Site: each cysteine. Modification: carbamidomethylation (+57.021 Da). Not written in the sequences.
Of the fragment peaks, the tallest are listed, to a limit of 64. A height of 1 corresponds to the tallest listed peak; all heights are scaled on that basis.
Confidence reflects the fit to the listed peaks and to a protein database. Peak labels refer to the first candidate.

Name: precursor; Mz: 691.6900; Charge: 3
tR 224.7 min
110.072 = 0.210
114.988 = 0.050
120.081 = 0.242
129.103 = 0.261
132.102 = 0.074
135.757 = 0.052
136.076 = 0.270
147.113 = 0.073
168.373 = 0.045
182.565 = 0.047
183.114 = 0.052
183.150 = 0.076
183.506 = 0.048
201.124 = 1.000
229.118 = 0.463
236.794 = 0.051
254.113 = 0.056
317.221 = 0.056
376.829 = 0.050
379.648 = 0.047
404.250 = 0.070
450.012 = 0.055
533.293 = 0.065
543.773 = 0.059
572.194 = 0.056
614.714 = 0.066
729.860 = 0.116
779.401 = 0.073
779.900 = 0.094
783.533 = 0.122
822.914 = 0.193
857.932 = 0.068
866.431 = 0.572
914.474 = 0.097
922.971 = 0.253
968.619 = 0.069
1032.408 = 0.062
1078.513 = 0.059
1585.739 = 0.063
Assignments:
* 147.113 = y1
* 317.221 = y3
* 404.250 = y4
* 533.293 = y5
* 543.773 = y10²⁺
* 729.860 = y13²⁺
* 779.401 = y14²⁺
* 822.914 = y15²⁺
* 866.431 = y16²⁺
* 922.971 = y17²⁺
* 229.118 = b2
* 129.103 = y1-H2O
* 201.124 = a2
* 120.081 = immonium F
* 136.076 = immonium Y
* 779.900 = y14²⁺ 13C
ID: DLLSSVSREFSGYVESGLK (99%)
Modifications: none | Bonds covered: 10 of 18 | Protein: Annexin A7 (ANXA7, P20073) | Precursor neutral mass: 2072.048 Da | Order not shown by the fragments: D1-L2, S7-E9, F10-V14, G17-L18

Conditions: The sample originates from Homo sapiens. Sample details: material: peripheral blood mononuclear cells; treatment: inflammatory stimulation plus dexamethasone; extract: cytoplasmic proteins. Protease for the digest: trypsin. The technique used to fragment the peptides was HCD.